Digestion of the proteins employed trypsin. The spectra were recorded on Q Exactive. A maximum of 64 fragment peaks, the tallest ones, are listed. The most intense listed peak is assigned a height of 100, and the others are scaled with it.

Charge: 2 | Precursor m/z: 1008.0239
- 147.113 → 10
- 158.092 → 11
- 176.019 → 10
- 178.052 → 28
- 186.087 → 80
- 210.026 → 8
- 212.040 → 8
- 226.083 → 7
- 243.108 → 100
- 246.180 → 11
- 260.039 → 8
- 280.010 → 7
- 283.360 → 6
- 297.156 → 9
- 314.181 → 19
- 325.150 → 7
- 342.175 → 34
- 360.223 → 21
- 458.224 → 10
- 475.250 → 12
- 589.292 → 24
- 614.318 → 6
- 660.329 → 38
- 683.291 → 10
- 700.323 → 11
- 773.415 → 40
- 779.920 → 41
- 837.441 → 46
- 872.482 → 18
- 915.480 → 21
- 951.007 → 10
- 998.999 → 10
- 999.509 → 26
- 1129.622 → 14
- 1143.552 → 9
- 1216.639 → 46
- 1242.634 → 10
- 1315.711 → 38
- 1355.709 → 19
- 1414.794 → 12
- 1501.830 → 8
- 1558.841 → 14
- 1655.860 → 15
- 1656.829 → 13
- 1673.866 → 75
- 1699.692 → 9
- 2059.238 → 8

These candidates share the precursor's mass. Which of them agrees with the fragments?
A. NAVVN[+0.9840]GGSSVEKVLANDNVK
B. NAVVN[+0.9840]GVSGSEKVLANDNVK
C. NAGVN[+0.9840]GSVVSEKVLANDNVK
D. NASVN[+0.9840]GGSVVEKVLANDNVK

Option C.

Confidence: 0.99
Explained peaks:
147.11  y1
158.09  a2
186.09  b2
226.08  b3-NH3
243.11  b3
246.18  y2
314.18  a4
325.15  b4-NH3
342.18  b4
360.22  y3
458.22  y4-NH3
475.25  y4
589.29  y5
660.33  y6
683.29  b8-NH3
700.32  b8
773.42  y7
779.92  y15++
837.44  y16++
872.48  y8
915.48  y18++
951.01  y19++
999.00  precursor-H2O++
999.51  precursor-NH3++
1129.62  y10
1143.55  b12
1216.64  y11
1242.63  b13
1315.71  y12
1355.71  b14
1414.79  y13
1501.83  y14
1558.84  y15
1655.86  y16-H2O
1656.83  y16-NH3
1673.87  y16